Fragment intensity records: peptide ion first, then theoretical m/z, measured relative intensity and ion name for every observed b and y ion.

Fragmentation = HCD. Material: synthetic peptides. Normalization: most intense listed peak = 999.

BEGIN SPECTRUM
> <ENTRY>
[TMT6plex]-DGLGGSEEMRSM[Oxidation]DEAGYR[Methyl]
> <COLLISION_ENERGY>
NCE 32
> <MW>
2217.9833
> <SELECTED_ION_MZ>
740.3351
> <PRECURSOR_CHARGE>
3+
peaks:
189.1346 : 519 <y(1)>, 345.1971 : 350 <b(1)>
402.2186 : 110 <b(2)>, 409.2194 : 70 <y(3)>
480.2565 : 350 <y(4)>, 515.3027 : 160 <b(3)>
572.3242 : 80 <b(4)>, 609.2991 : 859 <y(5)>
623.2712 : 999 <y(10)^2>, 629.3456 : 120 <b(5)>
631.3058 : 240 <b(10)^2>, 687.7925 : 190 <y(11)^2>
716.3776 : 230 <b(6)>, 724.3260 : 200 <y(6)>
805.8530 : 549 <b(13)^2>, 845.4202 : 320 <b(7)>
852.8513 : 100 <y(15)^2>, 870.3743 : 200 <b(14)^2>
905.8929 : 490 <b(15)^2>, 934.4036 : 290 <b(16)^2>
937.9040 : 210 <y(17)^2>, 958.3935 : 140 <y(8)>
974.4628 : 719 <b(8)>, 1015.9353 : 240 <b(17)^2>
END SPECTRUM

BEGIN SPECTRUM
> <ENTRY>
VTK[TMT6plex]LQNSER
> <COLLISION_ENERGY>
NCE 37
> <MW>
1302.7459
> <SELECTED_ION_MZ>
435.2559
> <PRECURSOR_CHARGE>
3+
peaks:
175.1190 : 999 <y(1)>, 201.1234 : 140 <b(2)>
304.1616 : 70 <y(2)>, 391.1936 : 240 <y(3)>
505.2365 : 809 <y(4)>, 552.3221 : 370 <y(7)^2>
558.3813 : 609 <b(3)>, 602.8460 : 340 <y(8)^2>
633.2951 : 579 <y(5)>, 746.3792 : 240 <y(6)>
END SPECTRUM

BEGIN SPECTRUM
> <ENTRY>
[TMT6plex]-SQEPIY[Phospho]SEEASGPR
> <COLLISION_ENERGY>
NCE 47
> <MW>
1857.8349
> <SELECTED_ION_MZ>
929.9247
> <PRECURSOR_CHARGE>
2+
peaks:
175.1190 : 360 <y(1)>, 272.1717 : 290 <y(2)>
317.2022 : 999 <b(1)>, 329.1932 : 320 <y(3)>
416.2252 : 230 <y(4)>, 445.2608 : 769 <b(2)>
487.2623 : 500 <y(5)>, 574.3034 : 889 <b(3)>
616.3049 : 260 <y(6)>, 671.3562 : 230 <b(4)>
745.3475 : 70 <y(7)>, 784.4402 : 260 <b(5)>
832.3795 : 90 <y(8)>, 1027.4698 : 30 <b(6)>
1075.4092 : 30 <y(9)>, 1285.5460 : 40 <y(11)>
END SPECTRUM

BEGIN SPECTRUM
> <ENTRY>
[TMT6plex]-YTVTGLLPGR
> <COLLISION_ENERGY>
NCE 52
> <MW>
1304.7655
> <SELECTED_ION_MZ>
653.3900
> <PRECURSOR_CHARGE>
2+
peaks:
175.1190 : 999 <y(1)>, 232.1404 : 82 <y(2)>
329.1932 : 764 <y(3)>, 393.2336 : 858 <b(1)>
442.2773 : 118 <y(4)>, 494.2812 : 964 <b(2)>
555.3613 : 35 <y(5)>, 593.3496 : 329 <b(3)>
612.3828 : 59 <y(6)>, 694.3973 : 376 <b(4)>
713.4304 : 47 <y(7)>, 751.4188 : 505 <b(5)>
812.4988 : 24 <y(8)>, 864.5028 : 35 <b(6)>
END SPECTRUM

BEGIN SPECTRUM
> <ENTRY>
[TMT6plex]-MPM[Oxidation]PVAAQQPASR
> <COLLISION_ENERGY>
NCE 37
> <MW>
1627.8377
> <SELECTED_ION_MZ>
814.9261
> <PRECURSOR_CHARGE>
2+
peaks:
175.1190 : 155 <y(1)>, 262.1510 : 28 <y(2)>
361.2107 : 999 <b(1)>, 430.2408 : 169 <y(4)>
458.2635 : 70 <b(2)>, 512.7803 : 70 <y(10)^2>
558.2994 : 56 <y(5)>, 605.2988 : 70 <b(3)>
686.3580 : 56 <y(6)>, 757.3951 : 127 <y(7)>
801.4200 : 28 <b(5)>, 828.4323 : 239 <y(8)>
872.4572 : 28 <b(6)>, 927.5007 : 56 <y(9)>
943.4943 : 28 <b(7)>, 1024.5535 : 633 <y(10)>
1071.5529 : 14 <b(8)>, 1171.5889 : 14 <y(11)>
1199.6115 : 14 <b(9)>, 1268.6416 : 98 <y(12)>
1454.7333 : 28 <b(12)>
END SPECTRUM

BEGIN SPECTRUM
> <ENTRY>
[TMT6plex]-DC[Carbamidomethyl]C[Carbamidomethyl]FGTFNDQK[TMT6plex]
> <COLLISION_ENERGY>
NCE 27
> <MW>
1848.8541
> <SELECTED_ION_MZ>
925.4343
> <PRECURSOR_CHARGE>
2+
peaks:
345.1971 : 260 <b(1)>, 376.2757 : 180 <y(1)>
504.3343 : 999 <y(2)>, 505.2278 : 90 <b(2)>
619.3613 : 100 <y(3)>, 665.2584 : 100 <b(3)>
733.4042 : 100 <y(4)>, 812.3268 : 120 <b(4)>
869.3483 : 90 <b(5)>, 880.4726 : 130 <y(5)>
970.3960 : 80 <b(6)>, 981.5203 : 50 <y(6)>
1038.5417 : 120 <y(7)>, 1117.4645 : 50 <b(7)>
1185.6101 : 60 <y(8)>, 1231.5073 : 30 <b(8)>
1345.6407 : 30 <y(9)>, 1346.5343 : 340 <b(9)>
1474.5929 : 30 <b(10)>, 1505.6715 : 60 <y(10)>
END SPECTRUM

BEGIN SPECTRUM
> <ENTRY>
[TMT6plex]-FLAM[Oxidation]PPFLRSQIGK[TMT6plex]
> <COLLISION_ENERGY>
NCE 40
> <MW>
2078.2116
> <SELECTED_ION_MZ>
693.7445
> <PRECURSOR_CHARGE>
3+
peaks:
376.2757 : 244 <y(1)>, 377.2386 : 999 <b(1)>
433.2972 : 670 <y(2)>, 459.2901 : 61 <y(6)^2>
490.3227 : 646 <b(2)>, 515.8322 : 49 <y(7)^2>
546.3813 : 366 <y(3)>, 561.3598 : 987 <b(3)>
637.8928 : 207 <y(9)^2>, 674.4398 : 171 <y(4)>
686.4191 : 779 <y(10)^2>, 708.3952 : 317 <b(4)>
759.9368 : 24 <y(11)^2>, 761.4719 : 439 <y(5)>
795.4554 : 24 <y(12)^2>, 851.9974 : 24 <y(13)^2>
917.5730 : 37 <y(6)>, 1030.6571 : 12 <y(7)>
1049.5691 : 12 <b(7)>, 1162.6532 : 24 <b(8)>
1177.7255 : 24 <y(8)>, 1274.7782 : 85 <y(9)>
1371.8309 : 268 <y(10)>, 1702.9875 : 171 <y(13)>
1703.9504 : 183 <b(13)>
END SPECTRUM

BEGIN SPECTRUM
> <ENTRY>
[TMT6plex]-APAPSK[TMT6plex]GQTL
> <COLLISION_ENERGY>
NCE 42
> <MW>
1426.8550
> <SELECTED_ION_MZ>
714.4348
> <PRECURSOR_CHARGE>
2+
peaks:
132.1019 : 20 <y(1)>, 301.2073 : 999 <b(1)>
398.2601 : 140 <b(2)>, 469.2972 : 270 <b(3)>
480.2898 : 150 <y(7)^2>, 505.8236 : 50 <b(6)^2>
534.3343 : 60 <b(7)^2>, 564.3347 : 40 <y(9)^2>
598.3636 : 130 <b(8)^2>, 648.8875 : 50 <b(9)^2>
653.3820 : 50 <b(5)>, 775.4875 : 120 <y(5)>
862.5195 : 120 <y(6)>, 959.5723 : 779 <y(7)>
1030.6094 : 130 <y(8)>, 1127.6622 : 470 <y(9)>
END SPECTRUM

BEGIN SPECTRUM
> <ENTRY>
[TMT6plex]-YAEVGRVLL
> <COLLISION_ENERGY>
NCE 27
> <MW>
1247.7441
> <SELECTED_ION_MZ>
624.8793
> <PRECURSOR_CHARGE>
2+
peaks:
132.1019 : 60 <y(1)>, 245.1860 : 180 <y(2)>
393.2336 : 440 <b(1)>, 453.2558 : 669 <b(6)^2>
464.2707 : 130 <b(2)>, 502.7899 : 250 <b(7)^2>
557.3770 : 130 <y(5)>, 559.3320 : 999 <b(8)^2>
593.3132 : 599 <b(3)>, 656.4454 : 490 <y(6)>
692.3817 : 220 <b(4)>, 749.4031 : 60 <b(5)>
785.4880 : 80 <y(7)>, 856.5251 : 290 <y(8)>
END SPECTRUM

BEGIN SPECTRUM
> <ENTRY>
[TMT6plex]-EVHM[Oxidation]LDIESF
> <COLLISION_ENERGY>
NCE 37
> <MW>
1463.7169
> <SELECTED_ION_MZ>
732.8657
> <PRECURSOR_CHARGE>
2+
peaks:
166.0863 : 83 <y(1)>, 253.1183 : 52 <y(2)>
359.2128 : 94 <b(1)>, 428.2334 : 104 <b(5)^2>
458.2812 : 250 <b(2)>, 485.7469 : 999 <b(6)^2>
542.2889 : 31 <b(7)^2>, 595.3401 : 385 <b(3)>
606.8102 : 21 <b(8)^2>, 742.3755 : 52 <b(4)>
855.4596 : 10 <b(5)>, 970.4865 : 73 <b(6)>
END SPECTRUM

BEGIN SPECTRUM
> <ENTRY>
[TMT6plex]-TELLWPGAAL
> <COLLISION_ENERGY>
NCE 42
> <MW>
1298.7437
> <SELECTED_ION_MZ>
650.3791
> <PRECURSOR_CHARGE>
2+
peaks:
132.1019 : 80 <y(1)>, 203.1390 : 90 <y(2)>
331.2179 : 60 <b(1)>, 428.2504 : 120 <y(5)>
460.2605 : 519 <b(2)>, 573.3445 : 879 <b(3)>
686.4286 : 999 <b(4)>, 840.4978 : 10 <y(8)>
872.5079 : 170 <b(5)>, 1026.5822 : 10 <b(7)>
END SPECTRUM

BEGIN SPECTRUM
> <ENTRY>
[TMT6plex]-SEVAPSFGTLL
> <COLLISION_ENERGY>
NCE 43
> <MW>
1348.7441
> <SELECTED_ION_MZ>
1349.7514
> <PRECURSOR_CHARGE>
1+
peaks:
245.1860 : 10 <y(2)>, 317.2022 : 210 <b(1)>
446.2448 : 999 <b(2)>, 545.3132 : 310 <b(3)>
616.3503 : 140 <b(4)>, 800.4351 : 10 <b(6)>
END SPECTRUM